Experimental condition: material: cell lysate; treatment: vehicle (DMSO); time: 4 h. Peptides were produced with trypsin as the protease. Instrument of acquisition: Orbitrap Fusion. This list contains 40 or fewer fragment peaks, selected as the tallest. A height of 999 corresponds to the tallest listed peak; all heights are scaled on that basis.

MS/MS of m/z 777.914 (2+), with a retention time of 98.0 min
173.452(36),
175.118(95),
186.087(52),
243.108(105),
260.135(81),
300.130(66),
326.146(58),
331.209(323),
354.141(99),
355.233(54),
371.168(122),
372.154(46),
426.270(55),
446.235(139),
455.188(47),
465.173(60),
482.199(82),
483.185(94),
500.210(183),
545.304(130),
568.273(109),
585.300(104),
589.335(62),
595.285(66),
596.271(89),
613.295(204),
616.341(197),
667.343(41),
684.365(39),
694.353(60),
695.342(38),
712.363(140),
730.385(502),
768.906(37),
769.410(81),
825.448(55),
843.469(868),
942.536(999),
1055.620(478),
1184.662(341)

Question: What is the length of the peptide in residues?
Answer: A total of 16 residues.

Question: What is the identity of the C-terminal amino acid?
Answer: The residue is arginine (R).

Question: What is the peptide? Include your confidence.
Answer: AGGGQEIVLNAVDGVR
Confidence: 99%

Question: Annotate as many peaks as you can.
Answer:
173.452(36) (?),
175.118(95) (y1),
186.087(52) (b3),
243.108(105) (b4),
260.135(81) (?),
300.130(66) (int(GGGQ)),
326.146(58) (?),
331.209(323) (y3),
354.141(99) (b5-17),
355.233(54) (?),
371.168(122) (b5),
372.154(46) (int(GGQE)),
426.270(55) (?),
446.235(139) (y4),
455.188(47) (?),
465.173(60) (?),
482.199(82) (b6-18),
483.185(94) (b6-17),
500.210(183) (b6),
545.304(130) (y5),
568.273(109) (?),
585.300(104) (a7),
589.335(62) (?),
595.285(66) (b7-18),
596.271(89) (b7-17),
613.295(204) (b7),
616.341(197) (y6),
667.343(41) (?),
684.365(39) (a8),
694.353(60) (b8-18),
695.342(38) (b8-17),
712.363(140) (b8),
730.385(502) (y7),
768.906(37) (p-18(2+)),
769.410(81) (?),
825.448(55) (b9),
843.469(868) (y8),
942.536(999) (y9),
1055.620(478) (y10),
1184.662(341) (y11)

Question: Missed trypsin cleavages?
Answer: No site was missed.